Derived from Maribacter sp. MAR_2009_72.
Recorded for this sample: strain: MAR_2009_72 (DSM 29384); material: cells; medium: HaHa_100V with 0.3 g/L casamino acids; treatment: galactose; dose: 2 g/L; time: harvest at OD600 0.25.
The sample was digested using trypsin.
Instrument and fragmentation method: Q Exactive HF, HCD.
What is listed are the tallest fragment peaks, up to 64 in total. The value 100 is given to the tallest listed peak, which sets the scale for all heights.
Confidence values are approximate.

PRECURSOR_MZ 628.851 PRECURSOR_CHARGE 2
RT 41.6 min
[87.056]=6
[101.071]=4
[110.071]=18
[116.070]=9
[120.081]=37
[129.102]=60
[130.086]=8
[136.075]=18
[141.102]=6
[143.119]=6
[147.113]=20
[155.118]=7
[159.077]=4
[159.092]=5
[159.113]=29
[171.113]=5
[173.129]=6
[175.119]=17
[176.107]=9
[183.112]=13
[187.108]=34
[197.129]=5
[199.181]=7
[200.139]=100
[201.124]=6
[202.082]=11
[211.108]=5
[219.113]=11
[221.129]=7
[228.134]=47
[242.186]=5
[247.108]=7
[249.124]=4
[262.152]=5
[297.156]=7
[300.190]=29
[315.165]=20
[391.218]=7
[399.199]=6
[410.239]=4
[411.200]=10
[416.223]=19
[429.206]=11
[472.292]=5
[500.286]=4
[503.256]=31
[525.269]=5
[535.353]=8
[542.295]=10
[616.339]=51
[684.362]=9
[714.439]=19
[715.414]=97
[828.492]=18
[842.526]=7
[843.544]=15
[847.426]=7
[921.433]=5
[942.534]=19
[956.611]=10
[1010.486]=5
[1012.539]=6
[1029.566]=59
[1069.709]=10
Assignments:
y1	175.119
y2	262.152
y4	416.223
y5	503.256
y6	616.339
y7	715.414
y8	828.492
y9	942.534
y10	1029.566
b2	228.134
b3	315.165
b4	429.206
b5	542.295
y4-NH3	399.199
y10-NH3	1012.539
b2-NH3	211.108
b3-H2O	297.156
b4-H2O	411.200
b5-NH3	525.269
a1	87.056
a2	200.139
IS-CO internal	173.129
IS-H2O internal	183.112
IS internal	201.124
SN internal	202.082
VIS internal	300.190
Putative peptide: NISNIVISPGSR 99%
Calculated monoisotopic mass: 1255.6884 Da
Intensity explained: 58%
Bond coverage: 9 of 11
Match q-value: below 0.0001